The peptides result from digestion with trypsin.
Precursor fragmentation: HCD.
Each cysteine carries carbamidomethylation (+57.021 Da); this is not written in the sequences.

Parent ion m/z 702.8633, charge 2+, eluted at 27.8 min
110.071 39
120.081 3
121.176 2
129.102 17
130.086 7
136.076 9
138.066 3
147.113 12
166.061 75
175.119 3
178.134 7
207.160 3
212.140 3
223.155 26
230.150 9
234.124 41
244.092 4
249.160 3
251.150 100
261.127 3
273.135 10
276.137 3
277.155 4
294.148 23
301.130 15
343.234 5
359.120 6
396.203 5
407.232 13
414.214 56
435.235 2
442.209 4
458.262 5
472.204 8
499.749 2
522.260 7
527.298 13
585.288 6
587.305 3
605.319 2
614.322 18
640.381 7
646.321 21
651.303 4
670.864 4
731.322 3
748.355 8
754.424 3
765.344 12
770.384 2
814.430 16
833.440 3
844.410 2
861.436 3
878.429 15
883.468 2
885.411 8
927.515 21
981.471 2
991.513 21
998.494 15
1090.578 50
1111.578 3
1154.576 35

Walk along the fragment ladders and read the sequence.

Precursor neutral mass is 1403.712 Da (m/z 702.8633, charge state 2+).

The y series goes from the C-terminus, and its starting value is water plus a proton (19.018):
y1 147.113: +128.095 = K
y2 294.148: +147.035 = M(+15.99)
y3 407.232: +113.084 = L/I
y4 522.260: +115.028 = D
y5 651.303: +129.043 = E
y6 765.344: +114.041 = N
y7 878.429: +113.085 = L/I
y8 991.513: +113.084 = L/I
y9 1154.576: +163.063 = Y
Going from the last y ion to the whole peptide (MH+): 250.14 = a gap, perhaps H + L/I

b ladder, starting at 1.007 for a proton, read from the N-terminus:
b2 251.150: +250.143 = a gap, perhaps H + L/I
b3 414.214: +163.064 = Y
b4 527.298: +113.084 = L/I
b5 640.381: +113.083 = L/I
b6 754.424: +114.043 = N
b7 883.468: +129.044 = E
b8 998.494: +115.026 = D
b9 1111.578: +113.084 = L/I
From the last b ion up to MH+ less water: 275.13 = a gap, perhaps F + Q, or K + M(+15.99)

That gives {250.143}YLLNEDLM(+15.99)K; these steps do not settle the rest. I and L are not distinguished.

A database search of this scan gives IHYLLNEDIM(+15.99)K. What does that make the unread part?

- IH: calculated 250.143, observed 250.143
Peptide mass: 1403.712 Da (calculated).

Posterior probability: 99%
Peak assignments:
- imm H, 110.071
- y_1-H2O, 129.102
- y_1-NH3, 130.086
- imm Y, 136.076
- y_1, 147.113
- a_2, 223.155
- y_2-CH4SO, 230.150
- NE internal, 244.092
- YL-CO internal, 249.160
- b_2, 251.150
- IM(+15.99) internal, 261.127
- HY-CO internal, 273.135
- y_2-H2O, 276.137
- YL internal, 277.155
- y_2, 294.148
- HY internal, 301.130
- y_3-CH4SO, 343.234
- NED internal, 359.120
- b_3-H2O, 396.203
- y_3, 407.232
- b_3, 414.214
- y_4-CH4SO, 458.262
- LNED internal, 472.204
- b_8(2+), 499.749
- y_4, 522.260
- b_4, 527.298
- y_5-CH4SO, 587.305
- y_10-CH4SO(2+), 614.322
- b_5, 640.381
- y_10(2+), 646.321
- y_5, 651.303
- parent-CH4SO(2+), 670.864
- b_6, 754.424
- y_6, 765.344
- y_7-CH4SO, 814.430
- y_7, 878.429
- b_7, 883.468
- y_8-CH4SO, 927.515
- b_8-NH3, 981.471
- y_8, 991.513
- b_8, 998.494
- y_9-CH4SO, 1090.578
- b_9, 1111.578
- y_9, 1154.576